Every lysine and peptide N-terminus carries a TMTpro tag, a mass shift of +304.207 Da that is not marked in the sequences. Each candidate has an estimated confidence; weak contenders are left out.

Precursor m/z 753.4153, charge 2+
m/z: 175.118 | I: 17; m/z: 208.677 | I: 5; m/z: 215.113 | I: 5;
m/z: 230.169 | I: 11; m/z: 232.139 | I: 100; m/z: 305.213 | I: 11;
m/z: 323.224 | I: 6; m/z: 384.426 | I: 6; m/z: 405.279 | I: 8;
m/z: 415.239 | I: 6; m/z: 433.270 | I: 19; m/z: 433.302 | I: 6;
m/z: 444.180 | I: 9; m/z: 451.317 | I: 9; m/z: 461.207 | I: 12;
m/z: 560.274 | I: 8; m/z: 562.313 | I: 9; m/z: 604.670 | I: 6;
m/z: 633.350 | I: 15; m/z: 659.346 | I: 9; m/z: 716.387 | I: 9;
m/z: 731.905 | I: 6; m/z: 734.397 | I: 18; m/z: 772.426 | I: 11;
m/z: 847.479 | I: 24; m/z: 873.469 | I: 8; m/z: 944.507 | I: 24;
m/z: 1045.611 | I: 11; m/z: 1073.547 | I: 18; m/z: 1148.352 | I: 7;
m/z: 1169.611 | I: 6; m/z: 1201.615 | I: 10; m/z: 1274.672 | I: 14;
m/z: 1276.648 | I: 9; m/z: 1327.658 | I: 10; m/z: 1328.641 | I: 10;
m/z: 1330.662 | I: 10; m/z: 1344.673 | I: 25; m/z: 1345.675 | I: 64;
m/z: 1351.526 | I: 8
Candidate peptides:
1. QEATLVVGGDGR - confident, 99%
Chemical formula: C57[13C]7H109N17[15N]2O22 | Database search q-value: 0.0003 | Order not shown by the fragments: G8-D10
Ion assignments:
m/z: 175.118 | I: 17 <y1>; m/z: 208.677 | I: 5 <?>; m/z: 215.113 | I: 5 <y2-NH3>;
m/z: 230.169 | I: 11 <?>; m/z: 232.139 | I: 100 <y2>; m/z: 305.213 | I: 11 <tag ion>;
m/z: 323.224 | I: 6 <?>; m/z: 384.426 | I: 6 <?>; m/z: 405.279 | I: 8 <a1>;
m/z: 415.239 | I: 6 <?>; m/z: 433.270 | I: 19 <b1>; m/z: 433.302 | I: 6 <?>;
m/z: 444.180 | I: 9 <y5-NH3>; m/z: 451.317 | I: 9 <?>; m/z: 461.207 | I: 12 <y5>;
m/z: 560.274 | I: 8 <y6>; m/z: 562.313 | I: 9 <b2>; m/z: 604.670 | I: 6 <?>;
m/z: 633.350 | I: 15 <b3>; m/z: 659.346 | I: 9 <y7>; m/z: 716.387 | I: 9 <b4-H2O>;
m/z: 731.905 | I: 6 <?>; m/z: 734.397 | I: 18 <b4>; m/z: 772.426 | I: 11 <y8>;
m/z: 847.479 | I: 24 <b5>; m/z: 873.469 | I: 8 <y9>; m/z: 944.507 | I: 24 <y10>;
m/z: 1045.611 | I: 11 <b7>; m/z: 1073.547 | I: 18 <y11>; m/z: 1148.352 | I: 7 <?>;
m/z: 1169.611 | I: 6 <?>; m/z: 1201.615 | I: 10 <?>; m/z: 1274.672 | I: 14 <b10>;
m/z: 1276.648 | I: 9 <?>; m/z: 1327.658 | I: 10 <?>; m/z: 1328.641 | I: 10 <?>;
m/z: 1330.662 | I: 10 <?>; m/z: 1344.673 | I: 25 <?>; m/z: 1345.675 | I: 64 <?>;
m/z: 1351.526 | I: 8 <?>

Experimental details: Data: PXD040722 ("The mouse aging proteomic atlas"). The sample under study is from Mus musculus. Sample details: strain: C57BL/6J; genotype: wild type; mixed in run: ages 6, 15, 24 and 30 months. Cleavage enzyme: trypsin. Instrument: Orbitrap Fusion Lumos.